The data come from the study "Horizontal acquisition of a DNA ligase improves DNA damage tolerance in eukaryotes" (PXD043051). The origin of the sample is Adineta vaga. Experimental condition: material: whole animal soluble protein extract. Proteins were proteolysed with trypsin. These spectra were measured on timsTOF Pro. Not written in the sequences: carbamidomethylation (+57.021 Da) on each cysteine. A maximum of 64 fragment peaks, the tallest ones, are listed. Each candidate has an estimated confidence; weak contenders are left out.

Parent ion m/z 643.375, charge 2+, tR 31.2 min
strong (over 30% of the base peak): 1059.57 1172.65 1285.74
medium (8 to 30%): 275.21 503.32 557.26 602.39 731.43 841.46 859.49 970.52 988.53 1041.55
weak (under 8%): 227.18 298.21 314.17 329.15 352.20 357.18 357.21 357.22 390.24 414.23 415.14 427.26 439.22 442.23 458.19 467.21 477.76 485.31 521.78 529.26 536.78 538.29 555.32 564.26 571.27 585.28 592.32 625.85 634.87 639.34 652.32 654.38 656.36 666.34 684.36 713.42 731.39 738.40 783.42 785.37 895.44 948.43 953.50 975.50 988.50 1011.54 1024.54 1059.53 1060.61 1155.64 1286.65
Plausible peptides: {"LLAEQEVLDKK": "very high, 99%"}
Modifications: none
Calculated monoisotopic mass: 1284.7289 Da
Cleavages seen: 9 of 10
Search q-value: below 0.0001
Protein match: Serine palmitoyltransferase 1 (XAT740_LOCUS38767, A0A815RZQ2)
Annotated peaks: 275.21 y2, 390.24 y3, 503.32 y4, 602.39 y5, 731.43 y6, 859.49 y7, 988.53 y8, 1059.57 y9, 1172.65 y10, 227.18 b2, 298.21 b3, 427.26 b4, 555.32 b5, 684.36 b6, 783.42 b7, 1011.54 b9, 485.31 y4-18, 713.42 y6-18, 357.22 y6-18^2+, 970.52 y8-18, 1041.55 y9-18, 521.78 y9-17^2+, 538.29 b5-17, 666.34 b6-18, 656.36 a6, 634.87 parent-17^2+, 1285.74 parent, 314.17 internal LAE, 329.15 internal AEQ, 357.18 internal QEV, 442.23 internal LAEQ, 458.19 internal AEQE